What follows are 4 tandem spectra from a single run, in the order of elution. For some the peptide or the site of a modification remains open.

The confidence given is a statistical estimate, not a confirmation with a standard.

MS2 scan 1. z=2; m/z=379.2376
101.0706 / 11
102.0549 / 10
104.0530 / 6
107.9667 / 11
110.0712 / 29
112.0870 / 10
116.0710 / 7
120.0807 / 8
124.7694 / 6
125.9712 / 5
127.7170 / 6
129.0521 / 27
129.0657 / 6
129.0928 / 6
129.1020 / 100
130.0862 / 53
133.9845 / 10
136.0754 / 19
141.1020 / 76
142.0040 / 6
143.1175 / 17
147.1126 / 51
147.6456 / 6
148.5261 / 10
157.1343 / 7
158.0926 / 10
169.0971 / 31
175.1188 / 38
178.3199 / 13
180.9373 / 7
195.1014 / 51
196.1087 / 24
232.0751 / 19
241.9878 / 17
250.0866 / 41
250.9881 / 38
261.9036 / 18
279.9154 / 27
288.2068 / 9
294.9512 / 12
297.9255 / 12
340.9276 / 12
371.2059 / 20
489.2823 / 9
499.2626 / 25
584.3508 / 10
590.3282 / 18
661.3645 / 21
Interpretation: no confident match

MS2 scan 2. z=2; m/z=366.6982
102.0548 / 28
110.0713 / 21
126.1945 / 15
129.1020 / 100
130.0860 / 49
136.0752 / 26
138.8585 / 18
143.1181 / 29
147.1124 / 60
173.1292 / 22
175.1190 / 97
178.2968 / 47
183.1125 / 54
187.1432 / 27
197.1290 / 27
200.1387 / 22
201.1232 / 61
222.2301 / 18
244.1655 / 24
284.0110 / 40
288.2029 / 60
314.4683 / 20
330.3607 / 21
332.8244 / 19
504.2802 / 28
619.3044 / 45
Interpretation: none found

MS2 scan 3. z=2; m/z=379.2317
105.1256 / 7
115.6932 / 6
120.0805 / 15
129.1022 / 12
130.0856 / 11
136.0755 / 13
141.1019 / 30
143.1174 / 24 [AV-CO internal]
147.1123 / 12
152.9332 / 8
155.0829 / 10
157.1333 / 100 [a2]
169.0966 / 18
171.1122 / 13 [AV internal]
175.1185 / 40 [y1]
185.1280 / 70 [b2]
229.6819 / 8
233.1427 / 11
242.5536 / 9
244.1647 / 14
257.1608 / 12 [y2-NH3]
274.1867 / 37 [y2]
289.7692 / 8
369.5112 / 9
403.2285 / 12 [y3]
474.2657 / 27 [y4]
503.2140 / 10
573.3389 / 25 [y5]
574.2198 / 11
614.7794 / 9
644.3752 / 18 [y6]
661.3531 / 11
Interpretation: LAVAEVR
Probability correct: 95%
Calculated mass: 756.4494 Da
Backbone bonds with an ion: 6 of 6

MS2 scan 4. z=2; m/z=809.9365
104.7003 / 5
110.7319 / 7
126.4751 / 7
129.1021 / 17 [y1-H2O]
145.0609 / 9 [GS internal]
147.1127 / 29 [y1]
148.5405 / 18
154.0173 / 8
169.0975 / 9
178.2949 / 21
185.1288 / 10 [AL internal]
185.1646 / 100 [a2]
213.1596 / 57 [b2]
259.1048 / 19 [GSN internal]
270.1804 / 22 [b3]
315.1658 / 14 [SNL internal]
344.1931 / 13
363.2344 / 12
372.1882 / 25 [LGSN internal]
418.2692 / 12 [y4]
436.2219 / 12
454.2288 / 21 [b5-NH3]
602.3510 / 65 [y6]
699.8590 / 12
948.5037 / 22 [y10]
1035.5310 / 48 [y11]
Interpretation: VLGSNLSSSATPSSALK
Probability correct: 90%
Calculated mass: 1617.8574 Da
Backbone bonds with an ion: 7 of 16

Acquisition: The sample comes from Xenopus laevis. Recorded for this sample: material: egg extract replicating chromatin; fraction: band 03. Cleavage enzyme: trypsin. Instrument used: Orbitrap Fusion Lumos.